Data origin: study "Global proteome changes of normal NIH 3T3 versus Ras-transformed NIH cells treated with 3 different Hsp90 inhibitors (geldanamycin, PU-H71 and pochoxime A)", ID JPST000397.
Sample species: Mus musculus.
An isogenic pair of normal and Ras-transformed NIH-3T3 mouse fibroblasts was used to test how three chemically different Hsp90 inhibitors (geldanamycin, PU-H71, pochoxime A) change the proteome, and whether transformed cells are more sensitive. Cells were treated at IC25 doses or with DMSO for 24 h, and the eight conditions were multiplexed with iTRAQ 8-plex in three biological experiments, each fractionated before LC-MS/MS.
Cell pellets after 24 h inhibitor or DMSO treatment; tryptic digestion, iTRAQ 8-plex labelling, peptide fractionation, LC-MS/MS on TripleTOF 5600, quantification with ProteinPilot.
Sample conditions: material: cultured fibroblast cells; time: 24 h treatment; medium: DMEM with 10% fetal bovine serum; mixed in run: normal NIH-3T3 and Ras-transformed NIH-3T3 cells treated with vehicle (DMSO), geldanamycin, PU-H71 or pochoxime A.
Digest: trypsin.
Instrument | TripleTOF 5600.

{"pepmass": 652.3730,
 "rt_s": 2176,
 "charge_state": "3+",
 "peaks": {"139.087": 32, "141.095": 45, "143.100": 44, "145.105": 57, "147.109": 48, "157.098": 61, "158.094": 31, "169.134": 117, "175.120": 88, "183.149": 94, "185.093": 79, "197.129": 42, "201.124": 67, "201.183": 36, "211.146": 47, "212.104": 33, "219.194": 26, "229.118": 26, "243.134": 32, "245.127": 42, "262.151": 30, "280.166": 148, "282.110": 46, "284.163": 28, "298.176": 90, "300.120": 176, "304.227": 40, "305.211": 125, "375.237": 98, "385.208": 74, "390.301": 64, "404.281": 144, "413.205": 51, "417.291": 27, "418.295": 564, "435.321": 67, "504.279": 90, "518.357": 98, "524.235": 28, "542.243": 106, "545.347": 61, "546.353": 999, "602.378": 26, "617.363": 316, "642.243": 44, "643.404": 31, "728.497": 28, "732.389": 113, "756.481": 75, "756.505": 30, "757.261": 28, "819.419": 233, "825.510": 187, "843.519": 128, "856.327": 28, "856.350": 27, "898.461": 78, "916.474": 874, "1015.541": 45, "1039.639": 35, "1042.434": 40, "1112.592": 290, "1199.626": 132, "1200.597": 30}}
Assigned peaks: 175.120 y1; 262.151 y2; 375.237 y3; 504.279 y4; 617.363 y5; 732.389 y6; 819.419 y7; 916.474 y8; 1015.541 y9; 1112.592 y10; 1199.626 y11; 418.295 b1; 546.353 b2; 643.404 b3; 756.481 b4; 843.519 b5; 1039.639 b7; 158.094 y1-NH3; 245.127 y2-NH3; 898.461 y8-H2O; 825.510 b5-H2O; 390.301 a1; 518.357 a2; 728.497 a4; 157.098 internal-SP-CO; 169.134 internal-PV-CO; 183.149 internal-PL-CO; 185.093 internal-SP; 197.129 internal-PV; 201.124 internal-LS; 211.146 internal-PL; 229.118 internal-DI; 243.134 internal-IE; 280.166 internal-PLS-H2O; 282.110 internal-PSD-H2O; 284.163 internal-SPV; 298.176 internal-PLS; 300.120 internal-PSD; 413.205 internal-PSDI; 542.243 internal-PSDIE; 305.211 whole tag
Proposed peptide: [iTRAQ8plex]-LQPLSPVPSDIEISR 99%
PTMs: an iTRAQ 8-plex tag on the N-terminus
Chemical formula: C80[13C]7H147N22[15N]O27
Calculated mass: 1954.1042 Da
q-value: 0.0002
Source protein: Monofunctional C1-tetrahydrofolate synthase, mitochondrial (Mthfd1l, Q3V3R1)
Measured neutral mass: 1954.097 Da